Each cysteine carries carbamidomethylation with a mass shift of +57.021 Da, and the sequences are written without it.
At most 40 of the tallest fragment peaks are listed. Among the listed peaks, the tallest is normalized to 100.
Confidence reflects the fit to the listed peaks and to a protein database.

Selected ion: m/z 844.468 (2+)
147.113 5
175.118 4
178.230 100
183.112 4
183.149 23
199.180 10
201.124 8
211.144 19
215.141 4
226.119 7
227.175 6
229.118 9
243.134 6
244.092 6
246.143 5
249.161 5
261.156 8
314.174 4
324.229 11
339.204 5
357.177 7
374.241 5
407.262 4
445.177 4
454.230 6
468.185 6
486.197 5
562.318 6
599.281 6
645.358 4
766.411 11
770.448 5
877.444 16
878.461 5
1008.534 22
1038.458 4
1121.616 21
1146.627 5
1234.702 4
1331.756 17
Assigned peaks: y1 147.113, a2 201.124, b2 229.118, y2 261.156, int PII 324.229, int QPI 339.204, b3 357.177, y3 374.241, b4 454.230, y5 562.318, y7 766.411, y8-18 877.444, y9 1008.534, y10 1121.616, y11 1234.702, y12 1331.756
Possible peptides:
#1 LDQPIILT[Formyl]GFSTLNK | good
Mods: formylation on T8
Calculated monoisotopic mass: 1686.9192 Da
Share of listed intensity explained: 39%
Bonds covered: 10 of 14

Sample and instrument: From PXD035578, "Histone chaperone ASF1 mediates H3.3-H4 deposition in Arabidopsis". organism=Arabidopsis thaliana. Proteolytic enzyme: trypsin. Method used for fragmentation: HCD.